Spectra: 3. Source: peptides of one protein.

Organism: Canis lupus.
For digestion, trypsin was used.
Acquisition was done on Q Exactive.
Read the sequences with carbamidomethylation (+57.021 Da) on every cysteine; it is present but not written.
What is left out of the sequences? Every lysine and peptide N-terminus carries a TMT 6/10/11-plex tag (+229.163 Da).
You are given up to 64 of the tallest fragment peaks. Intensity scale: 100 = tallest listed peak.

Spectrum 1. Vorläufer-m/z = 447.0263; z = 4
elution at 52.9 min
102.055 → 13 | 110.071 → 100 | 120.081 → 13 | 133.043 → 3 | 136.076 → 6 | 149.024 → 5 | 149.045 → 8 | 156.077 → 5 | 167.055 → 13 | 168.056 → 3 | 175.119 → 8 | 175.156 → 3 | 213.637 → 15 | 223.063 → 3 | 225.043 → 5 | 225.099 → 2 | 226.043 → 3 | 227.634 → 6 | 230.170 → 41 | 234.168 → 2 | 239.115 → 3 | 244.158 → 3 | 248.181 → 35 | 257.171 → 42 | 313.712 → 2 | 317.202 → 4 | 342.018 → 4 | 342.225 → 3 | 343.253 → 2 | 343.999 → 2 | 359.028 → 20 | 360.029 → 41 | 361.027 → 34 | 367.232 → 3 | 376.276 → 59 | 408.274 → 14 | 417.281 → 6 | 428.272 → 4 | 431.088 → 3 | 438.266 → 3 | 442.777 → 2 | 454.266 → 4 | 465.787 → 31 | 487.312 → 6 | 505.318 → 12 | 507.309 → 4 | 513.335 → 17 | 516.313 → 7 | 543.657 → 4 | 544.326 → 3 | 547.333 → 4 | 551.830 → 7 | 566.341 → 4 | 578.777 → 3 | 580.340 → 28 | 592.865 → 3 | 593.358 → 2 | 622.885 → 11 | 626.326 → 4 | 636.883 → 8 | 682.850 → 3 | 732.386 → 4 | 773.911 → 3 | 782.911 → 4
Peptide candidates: {"LKDN[+0.9840]TAGLHK": "99%"}
Assigned peaks:
ion	m/z
imm. H	110.071
y_1	376.276
y_2(2+)	257.171
intact tag	230.170
b_4(2+)	465.787
b_7(2+)	580.340
y_2	513.335
b_3(2+)	408.274
b_8(2+)	636.883
b_5(2+)	516.313
b_6(2+)	551.830
b_5-18(2+)	507.309
y_4(2+)	342.225
y_3(2+)	313.712
b_1	343.253

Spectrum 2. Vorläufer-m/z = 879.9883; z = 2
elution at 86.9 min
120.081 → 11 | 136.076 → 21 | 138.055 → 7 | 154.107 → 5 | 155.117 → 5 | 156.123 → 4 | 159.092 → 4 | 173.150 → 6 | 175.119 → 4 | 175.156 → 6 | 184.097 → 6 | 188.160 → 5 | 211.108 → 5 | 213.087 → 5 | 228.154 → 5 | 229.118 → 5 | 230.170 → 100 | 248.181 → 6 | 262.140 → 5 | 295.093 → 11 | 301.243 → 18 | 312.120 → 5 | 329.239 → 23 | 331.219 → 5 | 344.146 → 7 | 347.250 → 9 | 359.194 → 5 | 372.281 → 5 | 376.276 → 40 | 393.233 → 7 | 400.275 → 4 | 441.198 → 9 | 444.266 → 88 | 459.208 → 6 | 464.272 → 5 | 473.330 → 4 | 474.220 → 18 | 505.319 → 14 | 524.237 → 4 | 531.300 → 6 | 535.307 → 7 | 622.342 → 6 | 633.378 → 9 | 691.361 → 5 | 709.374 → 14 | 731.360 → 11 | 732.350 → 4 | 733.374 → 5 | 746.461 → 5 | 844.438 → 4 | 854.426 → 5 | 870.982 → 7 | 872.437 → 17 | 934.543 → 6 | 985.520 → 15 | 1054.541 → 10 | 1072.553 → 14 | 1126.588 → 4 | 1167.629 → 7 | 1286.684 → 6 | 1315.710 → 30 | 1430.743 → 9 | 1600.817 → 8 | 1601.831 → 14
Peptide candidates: {"VN[+0.9840]SFFSTLQEK": "99%"}
Assigned peaks:
ion	m/z
intact tag	230.170
b_2	444.266
y_1	376.276
y_9	1315.710
b_1	329.239
a_1	301.243
y_2	505.319
imm. F	120.081
y_10	1430.743
y_3	633.378
parent-18(2+)	870.982
b_3	531.300
y_6	934.543
y_4	746.461

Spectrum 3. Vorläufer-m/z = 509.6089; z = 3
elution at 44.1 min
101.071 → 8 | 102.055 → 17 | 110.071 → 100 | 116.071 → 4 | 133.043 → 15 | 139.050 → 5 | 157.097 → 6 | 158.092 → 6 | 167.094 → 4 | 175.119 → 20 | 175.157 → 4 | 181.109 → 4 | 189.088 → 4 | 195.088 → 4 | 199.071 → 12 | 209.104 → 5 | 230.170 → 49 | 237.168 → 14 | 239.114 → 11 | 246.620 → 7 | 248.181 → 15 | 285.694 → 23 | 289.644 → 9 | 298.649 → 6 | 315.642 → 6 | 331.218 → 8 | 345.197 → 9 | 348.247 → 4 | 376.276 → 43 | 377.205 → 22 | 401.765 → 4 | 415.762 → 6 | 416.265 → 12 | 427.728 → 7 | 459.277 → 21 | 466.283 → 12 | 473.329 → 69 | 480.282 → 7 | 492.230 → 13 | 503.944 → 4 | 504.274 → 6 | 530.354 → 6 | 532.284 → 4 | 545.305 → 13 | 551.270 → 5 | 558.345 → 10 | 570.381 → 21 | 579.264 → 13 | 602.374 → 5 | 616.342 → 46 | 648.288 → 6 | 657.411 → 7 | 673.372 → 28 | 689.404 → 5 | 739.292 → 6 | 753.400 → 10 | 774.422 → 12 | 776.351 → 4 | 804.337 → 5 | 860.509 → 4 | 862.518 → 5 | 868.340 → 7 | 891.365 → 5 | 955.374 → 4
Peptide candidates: {"TQVN[+0.9840]THAEQLR": "99%"}
Assigned peaks:
ion	m/z
imm. H	110.071
intact tag	230.170
y_5	616.342
b_4	673.372
y_6(2+)	377.205
b_2	459.277
y_1	175.119
imm. E	102.055
y_4	545.305
y_3	416.265
b_5	774.422
b_3	558.345
y_6	753.400
b_1	331.218
imm. Q	101.071
y_7(2+)	427.728
a_3	530.354
y_1-17	158.092

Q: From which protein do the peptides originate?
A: Apolipoprotein A-IV (APOA4, E2RE76).

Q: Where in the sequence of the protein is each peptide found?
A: TQVNTHAEQLR (138-148), LKDNTAGLHK (272-281), VNSFFSTLQEK (345-355).

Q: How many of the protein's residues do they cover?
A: 8%, that is 32 of 378 residues.